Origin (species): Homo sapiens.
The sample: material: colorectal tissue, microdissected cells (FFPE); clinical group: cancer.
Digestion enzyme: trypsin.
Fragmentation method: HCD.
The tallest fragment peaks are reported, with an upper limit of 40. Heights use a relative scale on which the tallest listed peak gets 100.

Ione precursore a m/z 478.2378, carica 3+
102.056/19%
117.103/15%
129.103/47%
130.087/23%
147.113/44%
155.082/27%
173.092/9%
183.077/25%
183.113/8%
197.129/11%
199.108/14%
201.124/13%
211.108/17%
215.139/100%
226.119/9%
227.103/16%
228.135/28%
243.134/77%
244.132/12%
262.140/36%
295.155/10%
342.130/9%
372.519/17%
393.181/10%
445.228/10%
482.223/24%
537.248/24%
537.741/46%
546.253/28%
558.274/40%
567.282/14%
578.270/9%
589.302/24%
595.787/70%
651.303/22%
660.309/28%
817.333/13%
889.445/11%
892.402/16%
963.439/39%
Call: LEVQATDREEN[Deamidated]K
Match confidence: very high, 99%
Elemental formula: C58H97N17O25
Precursor mass error: +5.2 ppm
Bonds covered: 7 of 11
Protein match: DNA topoisomerase 1 (TOP1, P11387)
Position in protein: 701-712
Residues whose order the peaks leave open: T6-E10
Matched peaks: 102.056 (E immonium) | 129.103 (y1-H2O) | 130.087 (y1-NH3) | 147.113 (y1) | 155.082 (internal-AT-H2O) | 173.092 (internal-AT) | 215.139 (a2) | 228.135 (internal-VQ) | 243.134 (b2) | 262.140 (y2) | 482.223 (y8^2) | 537.248 (y9-H2O^2) | 537.741 (y9-NH3^2) | 546.253 (y9^2) | 595.787 (y10^2) | 651.303 (y11-H2O^2) | 660.309 (y11^2) | 892.402 (y7) | 963.439 (y8)